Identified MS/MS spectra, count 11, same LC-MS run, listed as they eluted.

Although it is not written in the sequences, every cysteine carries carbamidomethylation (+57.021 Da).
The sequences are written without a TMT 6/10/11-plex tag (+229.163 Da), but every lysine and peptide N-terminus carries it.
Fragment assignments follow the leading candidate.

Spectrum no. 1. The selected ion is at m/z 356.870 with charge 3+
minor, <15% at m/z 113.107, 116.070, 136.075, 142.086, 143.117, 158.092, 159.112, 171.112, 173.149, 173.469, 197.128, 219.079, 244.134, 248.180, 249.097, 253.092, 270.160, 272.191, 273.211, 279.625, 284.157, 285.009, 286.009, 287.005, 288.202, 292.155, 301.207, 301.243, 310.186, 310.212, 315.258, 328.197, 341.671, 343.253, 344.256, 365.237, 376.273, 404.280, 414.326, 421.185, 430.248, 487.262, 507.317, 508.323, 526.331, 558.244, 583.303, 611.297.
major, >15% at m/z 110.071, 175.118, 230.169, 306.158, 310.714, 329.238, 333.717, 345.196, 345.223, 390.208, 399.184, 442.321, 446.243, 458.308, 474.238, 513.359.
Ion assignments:
175.12,y1 +R
288.20,y2 +L
345.22,y3 +G
458.31,y4 +I
345.20,b1 +D
474.24,b2 +E
611.30,b3 +H
158.09,y1-NH3
328.20,y3-NH3
446.24,a2
583.30,a3
110.07,Imm-H
230.17,tag ion
Best candidate: DEHIGLR (confidence 99%)

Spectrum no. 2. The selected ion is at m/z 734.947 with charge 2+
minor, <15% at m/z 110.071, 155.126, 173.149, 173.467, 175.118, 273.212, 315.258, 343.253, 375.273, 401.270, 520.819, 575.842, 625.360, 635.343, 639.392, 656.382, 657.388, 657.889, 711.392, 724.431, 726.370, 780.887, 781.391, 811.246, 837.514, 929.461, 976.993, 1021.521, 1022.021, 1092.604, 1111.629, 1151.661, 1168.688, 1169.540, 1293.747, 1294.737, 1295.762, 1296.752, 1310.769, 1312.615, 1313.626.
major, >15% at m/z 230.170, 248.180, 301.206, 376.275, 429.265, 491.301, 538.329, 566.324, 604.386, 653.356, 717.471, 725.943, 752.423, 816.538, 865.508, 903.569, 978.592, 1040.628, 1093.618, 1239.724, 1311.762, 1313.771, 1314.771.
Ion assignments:
376.28,y1 +K
491.30,y2 +D
604.39,y3 +L
717.47,y4 +I
816.54,y5 +V
903.57,y6 +S
1040.63,y7 +H
520.82,y7++
1168.69,y8 +Q
301.21,b1 +A
429.27,b2 +Q
566.32,b3 +H
653.36,b4 +S
752.42,b5 +V
865.51,b6 +I
978.59,b7 +L
1093.62,b8 +D
1151.66,y8-NH3
575.84,y8-H2O++
635.34,b4-H2O
273.21,a1
401.27,a2
538.33,a3
625.36,a4
724.43,a5
837.51,a6
725.94,p-H2O++
110.07,Imm-H
230.17,tag ion
Best candidate: AQHSVILDK (confidence 99%)

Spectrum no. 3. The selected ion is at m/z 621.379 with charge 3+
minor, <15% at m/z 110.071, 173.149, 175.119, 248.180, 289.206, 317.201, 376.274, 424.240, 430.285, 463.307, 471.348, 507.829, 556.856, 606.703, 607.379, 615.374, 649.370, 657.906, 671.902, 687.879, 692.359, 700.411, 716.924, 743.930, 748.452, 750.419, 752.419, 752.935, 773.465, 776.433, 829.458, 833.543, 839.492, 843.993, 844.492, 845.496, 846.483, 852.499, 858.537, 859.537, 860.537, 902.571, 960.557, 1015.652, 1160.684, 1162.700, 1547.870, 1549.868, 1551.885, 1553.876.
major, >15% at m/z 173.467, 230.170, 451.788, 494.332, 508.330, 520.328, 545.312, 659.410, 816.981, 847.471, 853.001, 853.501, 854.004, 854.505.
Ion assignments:
376.27,y1 +K
463.31,y2 +S
520.33,y3 +G
649.37,y4 +E
750.42,y5 +T
847.47,y6 +P
424.24,y6++
960.56,y7 +L
659.41,y8++ +K
716.92,y9++ +D
773.47,y10++ +I
317.20,b1 +S
430.29,b2 +I
545.31,b3 +D
902.57,b4 +K
451.79,b4++
1015.65,b5 +L
508.33,b5++
556.86,b6++ +P
607.38,b7++ +T
671.90,b8++ +E
700.41,b9++ +G
743.93,b10++ +S
829.46,y6-H2O
289.21,a1
615.37,p-H2O+++
230.17,tag ion
Best candidate: SIDKLPTEGSK (confidence 99%)

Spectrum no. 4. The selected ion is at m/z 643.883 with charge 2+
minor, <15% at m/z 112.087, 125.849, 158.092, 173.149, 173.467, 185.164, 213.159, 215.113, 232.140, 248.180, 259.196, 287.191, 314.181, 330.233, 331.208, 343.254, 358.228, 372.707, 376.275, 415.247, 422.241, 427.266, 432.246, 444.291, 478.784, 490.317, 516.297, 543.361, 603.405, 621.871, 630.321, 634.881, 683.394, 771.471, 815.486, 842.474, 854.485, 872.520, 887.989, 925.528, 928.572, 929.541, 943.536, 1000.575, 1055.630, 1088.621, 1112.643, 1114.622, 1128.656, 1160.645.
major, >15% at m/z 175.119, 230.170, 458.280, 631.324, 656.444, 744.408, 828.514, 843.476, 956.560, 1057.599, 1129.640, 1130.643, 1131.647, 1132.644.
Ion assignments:
175.12,y1 +R
232.14,y2 +G
331.21,y3 +V
444.29,y4 +I
543.36,y5 +V
656.44,y6 +I
771.47,y7 +D
872.52,y8 +T
929.54,y9 +G
1000.58,y10 +A
287.19,b1 +G
358.23,b2 +A
415.25,b3 +G
516.30,b4 +T
631.32,b5 +D
744.41,b6 +I
843.48,b7 +V
956.56,b8 +I
1055.63,b9 +V
1112.64,b10 +G
158.09,y1-NH3
215.11,y2-NH3
314.18,y3-NH3
427.27,y4-NH3
259.20,a1
330.23,a2
815.49,a7
634.88,p-H2O++
185.16,internal IV-CO
213.16,internal IV
112.09,Imm-R-NH3
230.17,tag ion
Best candidate: GAGTDIVIVGR (confidence 99%)
Likely also present: LDPQLNK/2 at m/z 643.40, with y1 376.28, b2 458.28, y2 490.32, y3 603.41, b4 683.39, y5 828.51, y6 943.54

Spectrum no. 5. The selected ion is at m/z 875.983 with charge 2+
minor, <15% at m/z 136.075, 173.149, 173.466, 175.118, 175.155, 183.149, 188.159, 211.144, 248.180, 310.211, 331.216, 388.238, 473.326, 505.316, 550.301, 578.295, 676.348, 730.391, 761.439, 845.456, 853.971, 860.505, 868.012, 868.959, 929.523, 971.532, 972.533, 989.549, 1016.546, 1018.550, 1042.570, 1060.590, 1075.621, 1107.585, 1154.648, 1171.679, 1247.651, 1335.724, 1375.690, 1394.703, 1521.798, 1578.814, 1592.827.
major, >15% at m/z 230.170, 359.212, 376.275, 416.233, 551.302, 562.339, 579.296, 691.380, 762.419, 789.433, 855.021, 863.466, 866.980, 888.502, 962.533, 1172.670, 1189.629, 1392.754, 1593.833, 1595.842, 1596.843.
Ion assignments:
376.28,y1 +K
505.32,y2 +E
562.34,y3 +G
691.38,y4 +E
762.42,y5 +A
863.47,y6 +T
962.53,y7 +V
1075.62,y8 +I
1172.67,y9 +P
1335.72,y10 +Y
1392.75,y11 +G
359.21,b1 +E
416.23,b2 +G
579.30,b3 +Y
676.35,b4 +P
789.43,b5 +I
888.50,b6 +V
989.55,b7 +T
1060.59,b8 +A
1189.63,b9 +E
1375.69,b11 +GE
845.46,y6-H2O
1154.65,y9-H2O
971.53,b7-H2O
1042.57,b8-H2O
331.22,a1
388.24,a2
551.30,a3
761.44,a5
860.51,a6
866.98,p-H2O++
183.15,internal PI-CO
211.14,internal PI
310.21,internal PIV
136.08,Imm-Y
230.17,tag ion
972.53,b7-H2O isotope
Best candidate: EGYPIVTAEGEK (confidence 99%)

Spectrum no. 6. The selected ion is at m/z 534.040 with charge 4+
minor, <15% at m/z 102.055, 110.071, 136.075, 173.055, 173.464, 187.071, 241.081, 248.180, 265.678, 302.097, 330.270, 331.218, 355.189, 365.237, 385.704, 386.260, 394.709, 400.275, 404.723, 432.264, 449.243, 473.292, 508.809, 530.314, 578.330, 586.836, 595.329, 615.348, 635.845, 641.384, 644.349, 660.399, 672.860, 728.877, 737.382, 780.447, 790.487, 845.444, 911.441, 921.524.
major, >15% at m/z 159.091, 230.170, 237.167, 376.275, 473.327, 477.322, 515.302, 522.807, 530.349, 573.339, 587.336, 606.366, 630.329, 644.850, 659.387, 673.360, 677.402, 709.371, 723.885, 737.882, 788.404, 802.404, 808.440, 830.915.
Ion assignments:
376.28,y1 +K
473.33,y2 +P
237.17,y2++
530.35,y3 +G
265.68,y3++
659.39,y4 +E
400.28,b2 +GL
515.30,b3 +D
630.33,b4 +D
587.34,b6++ +WK
644.85,b7++ +D
673.36,b8++ +G
737.88,b9++ +E
802.40,b10++ +E
830.92,b11++ +G
641.38,y4-H2O
578.33,b6-H2O++
635.85,b7-H2O++
728.88,b9-H2O++
173.06,internal DG
187.07,internal GE
302.10,internal DGE
473.29,internal KD
530.31,internal KDG
102.06,Imm-E
159.09,Imm-W
230.17,tag ion
Best candidate: GLDDWKDGEEGPK (confidence 99%)

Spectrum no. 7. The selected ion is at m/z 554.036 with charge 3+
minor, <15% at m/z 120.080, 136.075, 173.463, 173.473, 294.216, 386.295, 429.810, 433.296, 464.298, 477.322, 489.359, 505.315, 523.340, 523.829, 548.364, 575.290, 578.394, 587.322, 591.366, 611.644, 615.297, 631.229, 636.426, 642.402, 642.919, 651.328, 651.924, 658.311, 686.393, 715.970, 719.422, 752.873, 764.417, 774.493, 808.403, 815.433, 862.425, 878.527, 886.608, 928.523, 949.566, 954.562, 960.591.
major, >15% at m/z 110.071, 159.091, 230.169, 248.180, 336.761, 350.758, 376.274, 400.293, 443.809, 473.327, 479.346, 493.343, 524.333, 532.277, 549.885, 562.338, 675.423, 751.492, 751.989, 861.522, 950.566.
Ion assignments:
376.27,y1 +K
505.32,y2 +E
562.34,y3 +G
675.42,y4 +I
774.49,y5 +V
861.52,y6 +S
960.59,y7 +V
294.22,b1++ +K
350.76,b2++ +I
400.29,b3++ +V
886.61,b4 +S
443.81,b4++
493.34,b5++ +V
549.89,b6++ +I
578.39,b7++ +G
642.92,b8++ +E
548.36,p-NH3+++
230.17,tag ion
Best candidate: KIVSVIGEK (confidence 99%)

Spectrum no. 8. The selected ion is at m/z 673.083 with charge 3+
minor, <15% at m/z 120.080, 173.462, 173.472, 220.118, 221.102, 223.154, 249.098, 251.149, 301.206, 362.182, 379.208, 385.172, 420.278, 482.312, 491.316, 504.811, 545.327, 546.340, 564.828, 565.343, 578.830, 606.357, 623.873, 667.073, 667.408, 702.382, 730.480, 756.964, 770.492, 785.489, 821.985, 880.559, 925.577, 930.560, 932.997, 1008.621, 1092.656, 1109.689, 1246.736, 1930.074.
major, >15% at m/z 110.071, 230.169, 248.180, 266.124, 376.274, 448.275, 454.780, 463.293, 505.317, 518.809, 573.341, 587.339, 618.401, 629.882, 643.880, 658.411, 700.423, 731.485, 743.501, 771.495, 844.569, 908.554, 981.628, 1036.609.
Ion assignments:
376.27,y1 +K
505.32,y2 +E
618.40,y3 +L
731.49,y4 +L
844.57,y5 +L
981.63,y6 +H
491.32,y6++
1109.69,y7 +Q
1246.74,y8 +H
623.87,y8++
785.49,y11++ +PLI
301.21,b1 +A
448.28,b2 +F
545.33,b3 +P
658.41,b4 +L
771.50,b5 +I
908.55,b6 +H
454.78,b6++
1036.61,b7 +Q
518.81,b7++
587.34,b8++ +H
643.88,b9++ +L
700.42,b10++ +L
756.96,b11++ +L
482.31,y6-H2O++
1092.66,y7-NH3
546.34,y7-H2O++
578.83,b8-NH3++
420.28,a2
743.50,a5
880.56,a6
1008.62,a7
667.07,p-H2O+++
667.41,p-NH3+++
223.15,internal IH-CO
251.15,internal IH
266.12,internal HQ
379.21,internal IHQ
110.07,Imm-H
120.08,Imm-F
230.17,tag ion
Best candidate: AFPLIHQHLLLEK (confidence 99%)

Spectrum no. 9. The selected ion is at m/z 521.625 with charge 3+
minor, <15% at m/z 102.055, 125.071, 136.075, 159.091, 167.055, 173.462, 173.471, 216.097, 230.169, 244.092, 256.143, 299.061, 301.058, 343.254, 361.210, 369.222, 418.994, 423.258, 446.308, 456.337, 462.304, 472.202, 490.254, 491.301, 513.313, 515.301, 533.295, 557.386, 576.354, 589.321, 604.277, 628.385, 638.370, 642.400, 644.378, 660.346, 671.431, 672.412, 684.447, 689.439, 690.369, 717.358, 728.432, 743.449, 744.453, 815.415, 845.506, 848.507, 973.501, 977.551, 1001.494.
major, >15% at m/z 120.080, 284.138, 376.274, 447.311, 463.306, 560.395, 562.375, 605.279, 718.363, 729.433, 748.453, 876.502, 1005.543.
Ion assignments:
376.27,y1 +K
463.31,y2 +S
562.38,y3 +V
748.45,y4 +W
845.51,y5 +P
423.26,y5++
361.21,b1 +M
490.25,b2 +E
605.28,b3 +D
718.36,b4 +I
815.42,b5 +P
1001.49,b6 +W
690.37,a4
973.50,a6
256.14,internal PW-CO
284.14,internal PW
102.06,Imm-E
159.09,Imm-W
230.17,tag ion
Best candidate: MEDIPWVSK (confidence 99%)
Likely also present: IITDGFEIAK/3 at m/z 522.32, with y2 447.31, b2 456.34, b3 557.39, y3 560.40, b4 672.41, y4 689.44, b5 729.43, b6 876.50, b7 1005.54

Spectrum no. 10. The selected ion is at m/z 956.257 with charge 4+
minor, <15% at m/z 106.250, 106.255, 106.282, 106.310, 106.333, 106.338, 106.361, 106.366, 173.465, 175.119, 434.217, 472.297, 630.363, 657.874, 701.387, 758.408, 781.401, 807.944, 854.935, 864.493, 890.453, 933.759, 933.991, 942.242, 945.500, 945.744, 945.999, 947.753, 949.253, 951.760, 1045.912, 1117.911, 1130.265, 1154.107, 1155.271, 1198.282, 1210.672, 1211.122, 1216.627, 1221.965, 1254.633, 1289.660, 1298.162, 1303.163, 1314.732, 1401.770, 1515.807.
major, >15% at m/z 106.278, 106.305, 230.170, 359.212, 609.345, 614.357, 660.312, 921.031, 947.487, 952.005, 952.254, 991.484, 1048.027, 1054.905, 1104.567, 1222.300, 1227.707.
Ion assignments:
175.12,y1 +R
434.22,y3 +VC
660.31,y5 +PE
1227.71,y8 +PLK
614.36,y8++
1401.77,y10 +SS
701.39,y10++
1515.81,y11 +N
758.41,y11++
807.94,y12++ +V
864.49,y13++ +L
921.03,y14++ +L
1303.16,y21++
1155.27,y29+++
359.21,b1 +E
472.30,b2 +L
630.36,b4 +GT
609.35,b9++
1314.73,b10 +P
657.87,b10++
781.40,b12++ +CS
854.94,b13++ +F
890.45,b14++ +A
991.48,b16++ +SD
1048.03,b17++ +L
1104.57,b18++ +L
1154.11,b19++ +V
1211.12,b20++ +N
1254.63,b21++ +S
1298.16,b22++ +S
1054.91,b25+++ +PLK
1130.27,b27+++ +PE
1216.63,b29+++ +VC
1210.67,y8-NH3
951.76,p-H2O++++
952.01,p-NH3++++
230.17,tag ion
952.25,p-NH3++++ isotope
Best candidate: ELGTFGNLRPCSFASDLLVNSSPLKPEVCR (confidence 99%)

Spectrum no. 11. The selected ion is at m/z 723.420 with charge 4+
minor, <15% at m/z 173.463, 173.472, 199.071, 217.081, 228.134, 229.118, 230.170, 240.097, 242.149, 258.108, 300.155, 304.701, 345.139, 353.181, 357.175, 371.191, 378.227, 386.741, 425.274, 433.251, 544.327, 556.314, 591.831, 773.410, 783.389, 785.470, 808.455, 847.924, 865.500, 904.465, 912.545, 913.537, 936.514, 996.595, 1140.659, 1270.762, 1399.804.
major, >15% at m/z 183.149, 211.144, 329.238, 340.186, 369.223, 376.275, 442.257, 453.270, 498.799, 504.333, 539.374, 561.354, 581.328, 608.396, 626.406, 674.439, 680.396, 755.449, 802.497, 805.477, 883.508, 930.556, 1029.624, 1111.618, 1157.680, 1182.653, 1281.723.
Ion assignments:
376.28,y1 +K
504.33,y2 +Q
561.35,y3 +G
674.44,y4 +L
802.50,y5 +Q
930.56,y6 +Q
1029.62,y7 +V
1157.68,y8 +Q
1270.76,y9 +I
1399.80,y10 +E
805.48,y12++ +PI
329.24,b1 +V
539.37,b3 +PL
626.41,b4 +S
755.45,b5 +E
883.51,b6 +Q
996.60,b7 +L
1111.62,b8 +D
1182.65,b9 +A
1281.72,b10 +V
544.33,y3-NH3
785.47,y5-NH3
913.54,y6-NH3
1140.66,y8-NH3
608.40,b4-H2O
865.50,b6-H2O
183.15,internal PL-CO
199.07,internal SE-H2O
211.14,internal PL
217.08,internal SE
228.13,internal QV
229.12,internal LD
240.10,internal EQ-H2O
242.15,internal QL
258.11,internal EQ
300.16,internal LDA
340.19,internal PIE
345.14,internal SEQ
353.18,internal EQL-H2O
357.18,internal QLD
371.19,internal EQL
453.27,internal PIEI
581.33,internal PIEIQ
680.40,internal PIEIQV
230.17,tag ion
Best candidate: VPLSEQLDAVPIEIQVQQLGQK (confidence 99%)

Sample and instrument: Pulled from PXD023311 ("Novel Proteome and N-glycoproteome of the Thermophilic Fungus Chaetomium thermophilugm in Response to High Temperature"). In terms of species, the sample is from Thermochaetoides thermophila. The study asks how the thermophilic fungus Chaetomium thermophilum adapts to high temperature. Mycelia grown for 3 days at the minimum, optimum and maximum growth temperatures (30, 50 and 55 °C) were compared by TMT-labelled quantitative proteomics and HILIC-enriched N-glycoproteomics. Proteins were proteolysed with trypsin. Mass spectrometer: Q Exactive Plus. Fragmentation method: HCD.